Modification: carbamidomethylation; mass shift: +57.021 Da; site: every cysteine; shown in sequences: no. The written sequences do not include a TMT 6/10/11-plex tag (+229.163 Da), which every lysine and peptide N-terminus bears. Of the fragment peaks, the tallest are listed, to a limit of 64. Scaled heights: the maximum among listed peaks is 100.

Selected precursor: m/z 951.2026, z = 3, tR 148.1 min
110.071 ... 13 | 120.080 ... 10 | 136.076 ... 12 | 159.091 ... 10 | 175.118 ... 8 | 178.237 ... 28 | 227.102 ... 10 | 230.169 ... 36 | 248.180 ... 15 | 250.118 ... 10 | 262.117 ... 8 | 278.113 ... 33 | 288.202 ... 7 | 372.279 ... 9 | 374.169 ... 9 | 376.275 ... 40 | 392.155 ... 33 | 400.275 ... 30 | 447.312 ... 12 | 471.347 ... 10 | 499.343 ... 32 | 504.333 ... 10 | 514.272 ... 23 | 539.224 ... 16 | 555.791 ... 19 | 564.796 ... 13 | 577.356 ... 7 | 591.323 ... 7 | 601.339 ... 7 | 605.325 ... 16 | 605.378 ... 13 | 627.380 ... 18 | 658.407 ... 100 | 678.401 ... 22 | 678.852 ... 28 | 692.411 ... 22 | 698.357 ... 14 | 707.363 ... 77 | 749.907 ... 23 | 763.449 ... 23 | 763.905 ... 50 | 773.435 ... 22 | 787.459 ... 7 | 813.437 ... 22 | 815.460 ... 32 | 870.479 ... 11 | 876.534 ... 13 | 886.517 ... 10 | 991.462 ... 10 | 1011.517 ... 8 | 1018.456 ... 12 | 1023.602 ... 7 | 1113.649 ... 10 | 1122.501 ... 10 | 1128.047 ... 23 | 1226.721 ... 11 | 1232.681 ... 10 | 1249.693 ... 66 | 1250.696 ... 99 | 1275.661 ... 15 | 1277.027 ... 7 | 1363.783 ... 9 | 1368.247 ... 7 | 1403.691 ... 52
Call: YALTHPDTVEGLVLINIDPNAK
Confidence in the match: confident
Modified residues: only the fixed ones | Chemical formula: C124[13C]8H213N29[15N]2O38 | Calculated monoisotopic mass: 2850.5897 Da | Precursor error: -1.3 ppm | Matched intensity: 43% | Bond coverage: 15 of 21 | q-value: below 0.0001 | Protein match: NDRG family member 2 (NDRG2, A0ABI7Y0K3) | Stretches of unproven order: Y1-L3, P6-D7, V9-E10, I15-N16, P19-N20
Annotation:
immonium H: 110.071
immonium Y: 136.076
whole tag: 230.169
y1: 376.275
y2: 447.312
b7++: 514.272
b8-H2O++: 555.791
b8++: 564.796
b3: 577.356
b9-H2O++: 605.325
y4: 658.407
b4: 678.401
b10++: 678.852
b11-H2O++: 698.357
b11++: 707.363
b12++: 763.905
y5: 773.435
b13++: 813.437
b5: 815.460
y6: 886.517
y8: 1113.649
y9: 1226.721

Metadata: The material is from Felis catus. Experimental condition: material: kidney cortex. The digesting enzyme was trypsin. Analysis was carried out on Orbitrap Fusion Lumos.